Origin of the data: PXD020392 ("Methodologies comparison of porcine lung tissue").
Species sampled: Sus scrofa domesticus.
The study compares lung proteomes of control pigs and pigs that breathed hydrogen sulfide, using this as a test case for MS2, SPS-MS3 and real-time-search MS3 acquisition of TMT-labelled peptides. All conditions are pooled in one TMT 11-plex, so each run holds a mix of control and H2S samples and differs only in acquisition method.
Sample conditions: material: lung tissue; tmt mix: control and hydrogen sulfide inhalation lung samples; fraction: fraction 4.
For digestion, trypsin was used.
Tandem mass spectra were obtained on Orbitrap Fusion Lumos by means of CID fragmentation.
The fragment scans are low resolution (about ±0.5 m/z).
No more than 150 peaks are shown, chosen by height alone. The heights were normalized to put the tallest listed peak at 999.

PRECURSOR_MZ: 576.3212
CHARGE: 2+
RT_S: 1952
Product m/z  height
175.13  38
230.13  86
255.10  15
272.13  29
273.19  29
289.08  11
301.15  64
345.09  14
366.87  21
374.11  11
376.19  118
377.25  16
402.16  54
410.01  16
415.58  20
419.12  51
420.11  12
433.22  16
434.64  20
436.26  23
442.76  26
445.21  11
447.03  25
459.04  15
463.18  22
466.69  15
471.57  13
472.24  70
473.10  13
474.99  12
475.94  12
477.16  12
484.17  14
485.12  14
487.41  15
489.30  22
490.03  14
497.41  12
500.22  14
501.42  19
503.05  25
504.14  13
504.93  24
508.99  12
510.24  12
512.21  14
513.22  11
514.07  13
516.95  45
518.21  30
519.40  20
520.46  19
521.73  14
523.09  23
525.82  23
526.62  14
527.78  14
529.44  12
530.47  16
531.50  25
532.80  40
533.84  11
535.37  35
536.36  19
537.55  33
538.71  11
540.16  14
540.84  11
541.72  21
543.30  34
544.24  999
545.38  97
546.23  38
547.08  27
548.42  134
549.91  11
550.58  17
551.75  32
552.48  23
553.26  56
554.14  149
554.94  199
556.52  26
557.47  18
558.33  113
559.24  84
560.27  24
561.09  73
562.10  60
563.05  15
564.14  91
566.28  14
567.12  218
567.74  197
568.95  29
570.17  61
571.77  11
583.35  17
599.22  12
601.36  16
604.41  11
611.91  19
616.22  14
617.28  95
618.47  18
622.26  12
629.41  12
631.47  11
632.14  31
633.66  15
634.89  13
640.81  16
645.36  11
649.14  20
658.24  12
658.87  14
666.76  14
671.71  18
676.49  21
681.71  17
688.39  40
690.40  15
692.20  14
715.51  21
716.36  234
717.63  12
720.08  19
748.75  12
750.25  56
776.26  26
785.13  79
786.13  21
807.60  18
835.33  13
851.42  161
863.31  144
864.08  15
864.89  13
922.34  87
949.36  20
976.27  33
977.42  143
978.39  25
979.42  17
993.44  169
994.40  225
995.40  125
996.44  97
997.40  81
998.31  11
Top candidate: [TMT6plex]-ATTNVFNR
Confidence in the match: 99%
Mods: a TMT 6/10/11-plex tag on the N-terminus
Precursor mass error: -1.7 ppm
Cleavages seen: 6 of 7
Observed mass: 1150.628 Da
Order taken from the database: T3-N4
Peak annotations: 175.13 -> y1, 272.13 -> y2-NH3, 301.15 -> b1, 376.19 -> y6++, 402.16 -> b2, 419.12 -> y3-NH3, 420.11 -> y3-NH3 isotope, 436.26 -> y3, 518.21 -> y4-NH3, 567.12 -> prec-H2O++, 617.28 -> b4, 618.47 -> b4 isotope, 688.39 -> a5, 716.36 -> b5, 750.25 -> y6, 851.42 -> y7, 863.31 -> b6, 977.42 -> b7, 978.39 -> b7 isotope